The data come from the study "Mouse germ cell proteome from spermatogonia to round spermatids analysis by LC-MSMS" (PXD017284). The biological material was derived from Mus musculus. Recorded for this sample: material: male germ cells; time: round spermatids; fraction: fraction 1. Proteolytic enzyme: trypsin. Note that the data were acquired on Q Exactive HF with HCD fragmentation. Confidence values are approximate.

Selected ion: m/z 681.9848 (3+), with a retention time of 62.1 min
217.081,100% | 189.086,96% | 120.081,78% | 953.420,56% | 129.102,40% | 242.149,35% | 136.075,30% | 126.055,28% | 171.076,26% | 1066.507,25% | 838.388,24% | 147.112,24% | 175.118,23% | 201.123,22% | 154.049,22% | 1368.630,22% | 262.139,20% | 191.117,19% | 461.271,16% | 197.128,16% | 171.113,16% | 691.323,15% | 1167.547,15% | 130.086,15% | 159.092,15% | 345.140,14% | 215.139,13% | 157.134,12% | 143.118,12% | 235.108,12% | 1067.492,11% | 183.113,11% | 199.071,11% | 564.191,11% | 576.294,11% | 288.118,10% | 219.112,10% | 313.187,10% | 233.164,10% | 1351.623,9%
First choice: SEAGLAFSNTIDFDDAKDK
Match confidence: 0.99
Next best: none
Mods: none
Formula: C88H134N22O34
Calculated monoisotopic mass: 2042.9433 Da
Error: -5.2 ppm
Explained intensity: 76%
Cleavages seen: 13 of 18
Protein: Cytoplasmic dynein 2 heavy chain 1 (Dync2h1, Q45VK7)
Order taken from the database: S1-E2, L5-F7, S8-N9, A16-K17
Fragment assignments:
217.081,b2
189.086,a2
120.081,F immonium
953.420,y8
129.102,y1-H2O
242.149,internal AGL
1066.507,y9
838.388,y7
147.112,y1
1368.630,y12
262.139,y2
191.117,internal AF-CO
461.271,y4
197.128,internal TI-H2O
171.113,internal GL
691.323,y6
1167.547,y10
130.086,y1-NH3
345.140,b4
215.139,internal TI
143.118,internal GL-CO
235.108,internal FS
199.071,b2-H2O
576.294,y5
288.118,b3
219.112,internal AF
313.187,internal AGLA